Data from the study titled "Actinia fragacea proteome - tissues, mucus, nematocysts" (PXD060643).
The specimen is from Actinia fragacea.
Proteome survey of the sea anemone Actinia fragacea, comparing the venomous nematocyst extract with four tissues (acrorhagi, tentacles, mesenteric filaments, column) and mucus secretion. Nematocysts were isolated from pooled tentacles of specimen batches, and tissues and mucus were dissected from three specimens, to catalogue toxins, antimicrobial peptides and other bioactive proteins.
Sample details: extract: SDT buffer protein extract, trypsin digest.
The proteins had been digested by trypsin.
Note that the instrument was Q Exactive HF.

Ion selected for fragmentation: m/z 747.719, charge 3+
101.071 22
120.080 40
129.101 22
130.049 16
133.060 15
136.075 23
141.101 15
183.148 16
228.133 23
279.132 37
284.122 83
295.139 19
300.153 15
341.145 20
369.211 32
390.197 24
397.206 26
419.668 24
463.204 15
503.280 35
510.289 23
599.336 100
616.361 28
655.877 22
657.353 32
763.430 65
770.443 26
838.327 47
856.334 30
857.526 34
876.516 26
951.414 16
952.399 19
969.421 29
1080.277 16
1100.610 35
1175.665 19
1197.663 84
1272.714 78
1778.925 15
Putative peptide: EGDQNPNTIPADIIFIIQDK
Estimated confidence: very likely
Could also be: n/a
Elemental formula: C99H157N25O34
Calculated mass: 2240.1325 Da
Matched intensity: 61%
From protein: DnaJ homolog subfamily B member 1-like (LOC116302461, A0A6P8ILD3)
Measured neutral mass: 2240.135 Da
Identified fragments: 390.20 y3, 503.28 y4, 616.36 y5, 763.43 y6, 876.52 y7, 1175.67 y10, 1272.71 y11, 856.33 b8, 969.42 b9, 129.10 y1-H2O, 599.34 y5-NH3, 838.33 b8-H2O, 951.41 b9-H2O, 952.40 b9-NH3, 284.12 int. PAD, 300.15 int. ADI, 397.21 int. IPAD, 510.29 int. PADII, 657.35 int. PADIIF, 101.07 imm Q, 120.08 imm F